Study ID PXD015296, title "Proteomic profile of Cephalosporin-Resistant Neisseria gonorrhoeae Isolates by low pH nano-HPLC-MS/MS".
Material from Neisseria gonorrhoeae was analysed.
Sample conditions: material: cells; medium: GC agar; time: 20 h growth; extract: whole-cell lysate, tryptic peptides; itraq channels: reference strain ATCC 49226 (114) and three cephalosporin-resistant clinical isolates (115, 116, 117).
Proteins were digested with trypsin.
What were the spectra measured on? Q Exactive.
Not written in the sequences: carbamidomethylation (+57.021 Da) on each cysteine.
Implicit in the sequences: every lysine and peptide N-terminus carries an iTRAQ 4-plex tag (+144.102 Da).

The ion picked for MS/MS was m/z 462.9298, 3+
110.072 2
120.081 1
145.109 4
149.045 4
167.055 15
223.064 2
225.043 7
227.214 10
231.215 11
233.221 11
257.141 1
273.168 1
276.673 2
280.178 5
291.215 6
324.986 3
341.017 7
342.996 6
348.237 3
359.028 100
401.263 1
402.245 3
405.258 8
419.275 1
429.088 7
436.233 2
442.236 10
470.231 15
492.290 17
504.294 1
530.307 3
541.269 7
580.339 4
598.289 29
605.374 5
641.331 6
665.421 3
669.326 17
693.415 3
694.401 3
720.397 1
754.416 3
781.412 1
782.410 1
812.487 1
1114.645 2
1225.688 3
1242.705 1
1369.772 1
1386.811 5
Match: MGHAGAIISGGK - very strong, 99%
Mods: only the fixed ones | Calculated monoisotopic mass: 1385.7693 Da | Precursor error: -1.2 ppm | Share of listed intensity explained: 36% | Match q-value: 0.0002 | Precursor neutral mass: 1385.768 Da | Order not shown by the fragments: M1-H3
Assignments:
291.215 → y1
348.237 → y2
405.258 → y3
492.290 → y4
605.374 → y5
470.231 → b3
541.269 → b4
598.289 → b5
669.326 → b6
782.410 → b7
442.236 → a3
641.331 → a6
754.416 → a7
110.072 → imm(H)
145.109 → whole tag